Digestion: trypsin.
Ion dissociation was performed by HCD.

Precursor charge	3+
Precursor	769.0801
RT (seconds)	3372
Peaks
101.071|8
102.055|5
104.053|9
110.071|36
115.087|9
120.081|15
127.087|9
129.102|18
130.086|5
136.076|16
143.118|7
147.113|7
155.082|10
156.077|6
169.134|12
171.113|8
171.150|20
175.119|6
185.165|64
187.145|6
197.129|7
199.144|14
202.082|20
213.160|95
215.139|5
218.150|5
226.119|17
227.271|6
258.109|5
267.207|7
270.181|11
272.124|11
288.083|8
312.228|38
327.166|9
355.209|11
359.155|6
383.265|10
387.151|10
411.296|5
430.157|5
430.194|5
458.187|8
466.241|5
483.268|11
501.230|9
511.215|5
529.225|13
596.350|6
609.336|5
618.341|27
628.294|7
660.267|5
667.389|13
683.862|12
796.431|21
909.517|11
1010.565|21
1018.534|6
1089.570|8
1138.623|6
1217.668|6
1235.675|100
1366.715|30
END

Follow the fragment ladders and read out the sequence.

Precursor m/z 769.0801, charge 3+, neutral mass 2304.218 Da.

The y-ion series, read from the C-terminus, with a start of 19.018 (water plus a proton):
y1 147.113: +128.095 = K
y2 218.150: +71.037 = A
y3 355.209: +137.059 = H
y4 483.268: +128.059 = Q
y5 596.350: +113.082 = L/I
y6 667.389: +71.039 = A
y7 796.431: +129.042 = E
y8 909.517: +113.086 = L/I
y9 1010.565: +101.048 = T
y10 1138.623: +128.058 = Q
y11 1235.675: +97.052 = P
y12 1366.715: +131.040 = M
Remaining mass between the last y ion and MH+: 938.51 = residues left unassigned

Beginning at a proton (1.007), read the b ions from the N-terminus:
b2 213.160: +212.153 = perhaps L/I + V (order unknown)
b3 312.228: +99.068 = V
b4 411.296: +99.068 = V

Joining the ladders at b 411.296 and y 1366.715: 528.22 = residues left unassigned

From these steps alone: [gap 212.153]VV[gap 528.22]MPQTLEALQHAK. Each L may be isoleucine.

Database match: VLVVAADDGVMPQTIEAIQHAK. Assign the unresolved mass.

The gap of 212.153 is VL, calculated 212.152.
The gap of 528.22 is AADDGV, calculated 528.218.
Peptide mass: 2304.215 Da (calculated).

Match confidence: 99%
Fragment assignments:
ion	m/z
imm(Q)	101.07
imm(E)	102.06
imm(M)	104.05
imm(H)	110.07
y1-H2O	129.10
y1-NH3	130.09
internal VA-CO	143.12
y1	147.11
internal VA	171.11
internal VV-CO	171.15
a2	185.17
internal TI-CO	187.15
internal TI-H2O	197.13
internal VV	199.14
b2	213.16
internal TI	215.14
y2	218.15
internal PQ	226.12
internal AAD	258.11
internal VVA	270.18
internal DGV	272.12
internal DDG	288.08
b3	312.23
internal PQT	327.17
y3	355.21
internal LVVA	383.27
internal DDGV	387.15
b4	411.30
y4-NH3	466.24
y4	483.27
y5	596.35
y11-H2O++	609.34
y11++	618.34
y6	667.39
y12++	683.86
y7	796.43
y8	909.52
y9	1010.57
y10	1138.62
y11-H2O	1217.67
y11	1235.68
y12	1366.72